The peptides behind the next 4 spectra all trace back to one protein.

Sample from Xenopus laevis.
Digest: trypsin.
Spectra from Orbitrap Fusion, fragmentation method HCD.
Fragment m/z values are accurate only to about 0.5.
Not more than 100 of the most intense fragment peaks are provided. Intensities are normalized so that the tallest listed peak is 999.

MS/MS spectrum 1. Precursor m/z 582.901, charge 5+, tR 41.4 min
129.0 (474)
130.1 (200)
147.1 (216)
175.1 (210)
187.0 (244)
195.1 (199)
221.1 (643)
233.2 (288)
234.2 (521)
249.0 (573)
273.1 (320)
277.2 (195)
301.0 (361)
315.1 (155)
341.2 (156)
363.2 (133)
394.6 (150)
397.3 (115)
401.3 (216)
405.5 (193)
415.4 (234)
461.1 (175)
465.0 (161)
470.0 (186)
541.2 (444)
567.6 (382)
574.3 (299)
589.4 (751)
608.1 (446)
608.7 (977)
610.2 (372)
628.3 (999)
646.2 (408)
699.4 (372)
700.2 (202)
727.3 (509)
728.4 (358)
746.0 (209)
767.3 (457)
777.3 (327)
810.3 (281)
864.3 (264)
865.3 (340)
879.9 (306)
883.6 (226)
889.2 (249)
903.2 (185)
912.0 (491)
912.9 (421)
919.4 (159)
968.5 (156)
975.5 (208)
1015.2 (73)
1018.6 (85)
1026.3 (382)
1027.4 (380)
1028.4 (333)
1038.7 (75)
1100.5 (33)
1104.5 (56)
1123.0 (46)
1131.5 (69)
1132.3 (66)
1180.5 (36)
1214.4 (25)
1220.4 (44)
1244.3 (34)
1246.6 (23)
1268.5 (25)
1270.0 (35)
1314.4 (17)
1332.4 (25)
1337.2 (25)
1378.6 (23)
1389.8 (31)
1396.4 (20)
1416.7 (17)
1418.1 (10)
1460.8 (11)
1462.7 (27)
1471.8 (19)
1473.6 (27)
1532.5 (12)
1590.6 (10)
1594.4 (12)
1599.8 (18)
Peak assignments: 147.1 = y1 +K, 234.2 = y2 +S, 363.2 = y3 +E, 1131.5 = y10, 777.3 = y14++, 883.6 = y16++ +PD, 589.4 = y16+++, 912.0 = y17++ +G, 968.5 = y18++ +I, 646.2 = y18+++, 341.2 = b3 +RLA, 541.2 = b5 +AE, 628.3 = b6 +S, 315.1 = b6++, 975.5 = b9 +VTF, 903.2 = y17-H2O++, 610.2 = b6-H2O, 810.3 = b8-H2O, 129.0 = a1 or y1-H2O, 727.3 = b7 or y13++
Best hit: RLAAESVTFIGPDTHAIHAM[Oxidation]GDKIESK
Probability correct: 99%
Alternative assignments: none found

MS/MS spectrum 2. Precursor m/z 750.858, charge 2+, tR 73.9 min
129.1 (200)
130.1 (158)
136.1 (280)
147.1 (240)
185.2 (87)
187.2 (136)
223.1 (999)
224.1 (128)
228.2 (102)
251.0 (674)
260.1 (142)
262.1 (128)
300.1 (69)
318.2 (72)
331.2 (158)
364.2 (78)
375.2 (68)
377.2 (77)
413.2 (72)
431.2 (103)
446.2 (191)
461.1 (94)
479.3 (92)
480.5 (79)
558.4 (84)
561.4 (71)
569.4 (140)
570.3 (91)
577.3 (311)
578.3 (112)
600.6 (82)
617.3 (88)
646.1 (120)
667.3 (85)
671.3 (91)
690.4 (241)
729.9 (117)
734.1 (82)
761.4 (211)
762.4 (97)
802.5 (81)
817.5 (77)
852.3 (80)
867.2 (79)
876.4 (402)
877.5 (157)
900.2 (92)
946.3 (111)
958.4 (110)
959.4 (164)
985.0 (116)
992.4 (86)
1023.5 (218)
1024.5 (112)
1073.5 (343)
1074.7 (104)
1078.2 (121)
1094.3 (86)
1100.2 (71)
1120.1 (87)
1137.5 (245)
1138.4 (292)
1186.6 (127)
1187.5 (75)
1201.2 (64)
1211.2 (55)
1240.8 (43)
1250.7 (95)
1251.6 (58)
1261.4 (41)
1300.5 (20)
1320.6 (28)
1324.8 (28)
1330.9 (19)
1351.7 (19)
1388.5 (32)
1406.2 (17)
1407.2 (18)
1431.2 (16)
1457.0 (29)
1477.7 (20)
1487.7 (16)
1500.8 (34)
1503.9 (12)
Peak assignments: 147.1 = y1 +K, 260.1 = y2 +I, 331.2 = y3 +A, 446.2 = y4 +D, 577.3 = y5 +M, 690.4 = y6 +I, 761.4 = y7 +A, 876.4 = y8 +D, 1023.5 = y9 +M[Oxidation], 1137.5 = y10 +N, 569.4 = y10++, 1250.7 = y11 +L, 251.0 = b2 +SY, 364.2 = b3 +L, 129.1 = y1-H2O, 461.1 = b4-NH3, 223.1 = a2, 136.1 = imm. Y, 578.3 = y5 isotope, 762.4 = y7 isotope, 877.5 = y8 isotope, 1024.5 = y9 isotope, 1251.6 = y11 isotope
Best hit: SYLNM[Oxidation]DAIMDAIK
Probability correct: 99%
Alternative assignments: none found

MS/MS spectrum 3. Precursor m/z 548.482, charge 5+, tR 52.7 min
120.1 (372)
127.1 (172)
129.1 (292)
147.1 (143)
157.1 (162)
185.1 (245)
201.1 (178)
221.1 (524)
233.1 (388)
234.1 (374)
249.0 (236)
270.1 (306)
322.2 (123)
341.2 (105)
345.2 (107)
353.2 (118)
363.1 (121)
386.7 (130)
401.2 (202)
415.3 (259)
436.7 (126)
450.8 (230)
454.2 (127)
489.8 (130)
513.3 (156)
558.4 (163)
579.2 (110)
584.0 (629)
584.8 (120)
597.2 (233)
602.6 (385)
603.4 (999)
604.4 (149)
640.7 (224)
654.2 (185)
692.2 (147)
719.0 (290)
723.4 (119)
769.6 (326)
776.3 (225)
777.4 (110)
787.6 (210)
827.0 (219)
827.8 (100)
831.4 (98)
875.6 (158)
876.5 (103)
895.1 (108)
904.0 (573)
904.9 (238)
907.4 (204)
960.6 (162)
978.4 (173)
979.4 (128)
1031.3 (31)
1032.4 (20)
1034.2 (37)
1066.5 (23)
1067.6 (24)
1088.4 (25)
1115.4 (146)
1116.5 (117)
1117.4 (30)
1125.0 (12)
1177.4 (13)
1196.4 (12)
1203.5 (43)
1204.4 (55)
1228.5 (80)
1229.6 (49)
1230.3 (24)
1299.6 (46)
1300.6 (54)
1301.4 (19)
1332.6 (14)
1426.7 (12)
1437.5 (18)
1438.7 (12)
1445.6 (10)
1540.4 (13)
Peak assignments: 147.1 = y1 +K, 234.1 = y2 +S, 363.1 = y3 +E, 604.4 = y5 +KI, 776.3 = y7 +GD, 907.4 = y8 +M, 978.4 = y9 +A, 489.8 = y9++, 1115.4 = y10 +H, 558.4 = y10++, 1228.5 = y11 +I, 1299.6 = y12 +A, 719.0 = y13++ +H, 769.6 = y14++ +T, 513.3 = y14+++, 827.0 = y15++ +D, 875.6 = y16++ +P, 584.0 = y16+++, 904.0 = y17++ +G, 603.4 = y17+++, 960.6 = y18++ +I, 640.7 = y18+++, 1034.2 = y19++ +F, 723.4 = y20+++ +T, 185.1 = b2 +LA, 345.2 = y3-H2O, 895.1 = y17-H2O++, 654.2 = b7-H2O, 157.1 = a2, 454.2 = b5-H2O or y8++, 120.1 = imm. F, 777.4 = y7 isotope, 979.4 = y9 isotope, 1116.5 = y10 isotope, 1229.6 = y11 isotope
Best hit: LAAESVTFIGPDTHAIHAMGDKIESK
Probability correct: 99%
Alternative assignments: none found

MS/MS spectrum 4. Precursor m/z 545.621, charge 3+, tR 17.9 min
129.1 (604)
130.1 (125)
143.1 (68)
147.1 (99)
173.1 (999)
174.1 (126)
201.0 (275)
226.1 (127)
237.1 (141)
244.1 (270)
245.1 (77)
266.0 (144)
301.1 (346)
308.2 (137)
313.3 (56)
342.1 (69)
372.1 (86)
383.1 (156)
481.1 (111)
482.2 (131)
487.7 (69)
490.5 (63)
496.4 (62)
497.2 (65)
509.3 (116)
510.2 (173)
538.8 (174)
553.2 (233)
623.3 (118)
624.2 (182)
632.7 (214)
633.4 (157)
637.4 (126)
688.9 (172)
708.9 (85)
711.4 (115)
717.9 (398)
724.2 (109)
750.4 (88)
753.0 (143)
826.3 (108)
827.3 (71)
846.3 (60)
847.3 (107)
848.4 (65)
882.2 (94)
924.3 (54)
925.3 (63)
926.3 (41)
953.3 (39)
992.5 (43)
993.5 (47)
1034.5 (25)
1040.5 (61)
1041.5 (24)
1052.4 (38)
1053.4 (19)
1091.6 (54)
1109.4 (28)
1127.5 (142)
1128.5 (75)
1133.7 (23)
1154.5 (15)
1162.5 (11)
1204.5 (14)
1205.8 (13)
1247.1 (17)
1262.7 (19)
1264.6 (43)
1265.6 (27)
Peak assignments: 147.1 = y1 +K, 383.1 = y3 +HV, 482.2 = y4 +V, 553.2 = y5 +A, 624.2 = y6 +A, 711.4 = y7 +S, 826.3 = y8 +D, 925.3 = y9 +V, 1040.5 = y10 +D, 1127.5 = y11 +S, 1264.6 = y12 +H, 632.7 = y12++, 717.9 = y14++ +AV, 201.0 = b2 +TV, 924.3 = b9, 129.1 = y1-H2O, 1109.4 = y11-H2O, 708.9 = y14-H2O++, 173.1 = a2, 244.1 = a3, 827.3 = y8 isotope, 926.3 = y9 isotope, 1041.5 = y10 isotope, 1128.5 = y11 isotope, 1265.6 = y12 isotope
Best hit: TVAVHSDVDSAAVHVK
Probability correct: 99%
Alternative assignments: none found

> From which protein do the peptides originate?
Propionyl-CoA carboxylase alpha chain, mitochondrial (pcca.L, A0A1L8HH71).

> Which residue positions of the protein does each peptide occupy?
TVAVHSDVDSAAVHVK (85-100), SYLNMDAIMDAIK (116-128), RLAAESVTFIGPDTHAIHAMGDKIESK (151-177), LAAESVTFIGPDTHAIHAMGDKIESK (152-177).

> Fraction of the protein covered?
Coverage = 56/724 residues = 8%.